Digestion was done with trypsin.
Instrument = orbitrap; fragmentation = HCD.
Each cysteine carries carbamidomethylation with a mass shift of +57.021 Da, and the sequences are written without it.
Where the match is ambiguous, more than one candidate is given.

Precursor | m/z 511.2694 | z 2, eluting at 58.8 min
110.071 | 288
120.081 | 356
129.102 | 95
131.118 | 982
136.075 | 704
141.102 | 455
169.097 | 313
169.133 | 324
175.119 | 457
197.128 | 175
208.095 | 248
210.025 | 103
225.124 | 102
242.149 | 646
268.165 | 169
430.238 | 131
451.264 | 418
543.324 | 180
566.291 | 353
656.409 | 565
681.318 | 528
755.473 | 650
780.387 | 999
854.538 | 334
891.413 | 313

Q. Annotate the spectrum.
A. [(175.119, "y(1) +R"), (451.264, "y(3) +YL"), (566.291, "y(4) +D"), (681.318, "y(5) +D"), (780.387, "y(6) +V"), (242.149, "b(2) +LQ"), (891.413, "y(7)-NH3"), (225.124, "b(2)-NH3"), (136.075, "Y immonium")]

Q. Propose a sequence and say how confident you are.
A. LQVDDYLR, confident

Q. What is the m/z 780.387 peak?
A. That's y(6) at m/z 780.387, in other words the last 6 residues (VDDYLR), charge 1+.

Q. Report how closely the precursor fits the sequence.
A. By calculation the m/z is 511.2693, which means an error of +0.2 ppm.

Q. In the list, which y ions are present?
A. y1, y3, y4, y5 and y6.